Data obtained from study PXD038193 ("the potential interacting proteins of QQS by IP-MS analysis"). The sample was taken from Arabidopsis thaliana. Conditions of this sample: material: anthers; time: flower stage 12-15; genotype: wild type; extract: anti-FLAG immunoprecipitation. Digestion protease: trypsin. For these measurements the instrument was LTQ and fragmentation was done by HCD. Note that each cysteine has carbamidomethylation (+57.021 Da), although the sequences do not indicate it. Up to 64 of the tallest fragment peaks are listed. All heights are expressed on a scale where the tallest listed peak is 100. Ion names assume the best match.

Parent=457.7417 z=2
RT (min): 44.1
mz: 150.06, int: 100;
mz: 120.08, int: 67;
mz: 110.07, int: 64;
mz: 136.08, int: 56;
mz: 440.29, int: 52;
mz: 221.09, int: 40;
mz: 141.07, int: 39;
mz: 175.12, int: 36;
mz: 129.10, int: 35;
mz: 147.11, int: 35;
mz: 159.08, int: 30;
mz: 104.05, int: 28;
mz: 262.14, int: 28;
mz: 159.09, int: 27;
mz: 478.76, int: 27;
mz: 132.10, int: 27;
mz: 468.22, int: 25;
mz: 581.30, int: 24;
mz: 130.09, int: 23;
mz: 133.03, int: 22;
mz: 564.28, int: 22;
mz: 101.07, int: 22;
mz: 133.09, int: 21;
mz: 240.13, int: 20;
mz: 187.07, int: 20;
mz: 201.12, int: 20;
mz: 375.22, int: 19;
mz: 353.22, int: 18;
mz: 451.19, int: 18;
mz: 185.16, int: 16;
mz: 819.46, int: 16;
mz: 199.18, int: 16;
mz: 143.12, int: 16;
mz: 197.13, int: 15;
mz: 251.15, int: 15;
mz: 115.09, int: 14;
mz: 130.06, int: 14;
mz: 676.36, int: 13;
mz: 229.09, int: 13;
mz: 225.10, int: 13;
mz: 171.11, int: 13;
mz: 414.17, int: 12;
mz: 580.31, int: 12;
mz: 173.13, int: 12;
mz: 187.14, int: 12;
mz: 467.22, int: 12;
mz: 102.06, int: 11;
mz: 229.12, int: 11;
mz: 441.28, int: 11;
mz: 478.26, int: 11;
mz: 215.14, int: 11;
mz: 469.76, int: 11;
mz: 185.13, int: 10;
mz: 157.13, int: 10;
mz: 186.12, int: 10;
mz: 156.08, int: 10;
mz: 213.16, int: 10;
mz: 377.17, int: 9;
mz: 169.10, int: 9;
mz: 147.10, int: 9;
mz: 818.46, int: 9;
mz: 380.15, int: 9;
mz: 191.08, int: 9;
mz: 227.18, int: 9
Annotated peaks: y1 at 150.06 | y2 at 221.09 | b2 at 229.09 | b5 at 468.22 | b6 at 581.30 | b4-NH3 at 380.15 | b5-NH3 at 451.19 | b6-NH3 at 564.28 | internal-PAA at 240.13 | internal-PAAL at 353.22 | imm(M) at 104.05
Call: NNPAALLAM
Match probability: 0.99
Competing matches: nothing close
Molecular formula: C39H67N11O12S
Theoretical neutral mass: 913.4691 Da
Error: -0.3 ppm
Observed mass: 913.469 Da
Specificity: one end was not made by the enzyme
Residues the ladder does not order: P3-A5